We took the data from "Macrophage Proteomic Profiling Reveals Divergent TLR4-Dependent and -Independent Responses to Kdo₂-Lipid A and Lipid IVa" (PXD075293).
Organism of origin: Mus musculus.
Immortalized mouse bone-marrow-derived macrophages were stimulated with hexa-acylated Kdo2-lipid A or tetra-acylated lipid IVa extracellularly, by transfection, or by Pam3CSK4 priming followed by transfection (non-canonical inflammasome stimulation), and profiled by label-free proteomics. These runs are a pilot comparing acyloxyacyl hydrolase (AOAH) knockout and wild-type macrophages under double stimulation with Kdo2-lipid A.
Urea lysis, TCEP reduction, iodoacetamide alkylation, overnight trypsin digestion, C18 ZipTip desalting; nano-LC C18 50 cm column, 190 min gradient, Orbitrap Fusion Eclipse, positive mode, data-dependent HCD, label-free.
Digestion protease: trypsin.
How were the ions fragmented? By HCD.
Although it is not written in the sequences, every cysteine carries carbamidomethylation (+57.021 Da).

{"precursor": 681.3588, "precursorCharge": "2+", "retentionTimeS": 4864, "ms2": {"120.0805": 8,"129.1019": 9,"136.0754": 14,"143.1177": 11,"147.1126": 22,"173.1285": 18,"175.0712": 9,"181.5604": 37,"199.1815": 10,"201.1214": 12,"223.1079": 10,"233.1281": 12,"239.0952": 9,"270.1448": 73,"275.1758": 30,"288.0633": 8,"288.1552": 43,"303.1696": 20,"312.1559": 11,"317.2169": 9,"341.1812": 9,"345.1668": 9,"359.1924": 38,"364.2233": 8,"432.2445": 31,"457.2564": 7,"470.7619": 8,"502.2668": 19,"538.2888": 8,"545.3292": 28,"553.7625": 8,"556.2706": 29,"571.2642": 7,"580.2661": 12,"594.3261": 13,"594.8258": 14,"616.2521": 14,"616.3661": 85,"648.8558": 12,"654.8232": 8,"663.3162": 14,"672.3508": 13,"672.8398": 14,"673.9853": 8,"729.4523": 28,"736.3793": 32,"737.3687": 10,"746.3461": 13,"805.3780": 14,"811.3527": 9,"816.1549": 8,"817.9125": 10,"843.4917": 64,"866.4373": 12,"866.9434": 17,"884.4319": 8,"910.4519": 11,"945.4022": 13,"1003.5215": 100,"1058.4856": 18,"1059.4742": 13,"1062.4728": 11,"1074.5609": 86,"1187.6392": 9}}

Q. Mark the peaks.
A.
y1-18: 129.1019
y1: 147.1126
internal-SL-28: 173.1285
b2: 175.0712
internal-SL: 201.1214
b3-18: 270.1448
b3: 288.1552
y3: 317.2169
b4-18: 341.1812
b4: 359.1924
y4: 432.2445
y9(2+): 502.2668
y5: 545.3292
y11(2+): 594.3261
y11(2+) M+1: 594.8258
y6: 616.3661
p-18(2+): 672.3508
p-17(2+): 672.8398
y7: 729.4523
b7: 746.3461
y8: 843.4917
y9: 1003.5215
y10: 1074.5609
y11: 1187.6392

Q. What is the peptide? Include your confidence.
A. {"SSLACNIALDAVK": "99%"}